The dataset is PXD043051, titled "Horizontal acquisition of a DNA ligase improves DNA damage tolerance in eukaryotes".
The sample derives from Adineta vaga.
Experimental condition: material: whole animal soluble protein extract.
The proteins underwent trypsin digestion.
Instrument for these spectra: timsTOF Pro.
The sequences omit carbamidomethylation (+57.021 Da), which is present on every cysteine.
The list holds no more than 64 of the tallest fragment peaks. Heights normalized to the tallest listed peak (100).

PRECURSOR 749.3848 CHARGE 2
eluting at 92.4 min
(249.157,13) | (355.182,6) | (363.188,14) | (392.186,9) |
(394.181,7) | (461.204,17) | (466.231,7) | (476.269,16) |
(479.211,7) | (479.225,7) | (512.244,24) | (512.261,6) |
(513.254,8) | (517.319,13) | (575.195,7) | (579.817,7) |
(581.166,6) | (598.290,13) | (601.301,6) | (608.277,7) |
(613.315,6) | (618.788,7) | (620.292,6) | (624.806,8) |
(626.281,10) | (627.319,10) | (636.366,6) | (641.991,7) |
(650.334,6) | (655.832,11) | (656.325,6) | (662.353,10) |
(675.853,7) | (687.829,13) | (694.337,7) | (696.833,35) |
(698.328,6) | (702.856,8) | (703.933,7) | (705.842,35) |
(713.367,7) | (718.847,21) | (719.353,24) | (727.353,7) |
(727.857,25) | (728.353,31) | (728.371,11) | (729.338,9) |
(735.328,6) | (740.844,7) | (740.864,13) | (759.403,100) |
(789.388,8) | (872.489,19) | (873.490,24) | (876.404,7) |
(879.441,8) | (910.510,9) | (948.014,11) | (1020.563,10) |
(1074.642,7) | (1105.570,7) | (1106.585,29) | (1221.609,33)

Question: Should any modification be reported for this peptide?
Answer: No modification to report.

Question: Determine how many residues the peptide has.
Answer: Residue count: 12.

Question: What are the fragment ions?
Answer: 363.188 -> y3 +DTK, 476.269 -> y4 +L, 662.353 -> y5 +W, 759.403 -> y6 +P, 872.489 -> y7 +L, 1106.585 -> y9 +SF, 1221.609 -> y10 +D, 392.186 -> b3 +YLD, 479.211 -> b4 +S, 626.281 -> b5 +F, 461.204 -> b4-H2O, 608.277 -> b5-H2O, 249.157 -> a2, 598.290 -> a5, 740.864 -> precursor-NH3++

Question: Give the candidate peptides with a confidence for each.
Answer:
1. YLDSFLPWLDTK - 99%

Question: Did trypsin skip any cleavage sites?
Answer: No missed sites.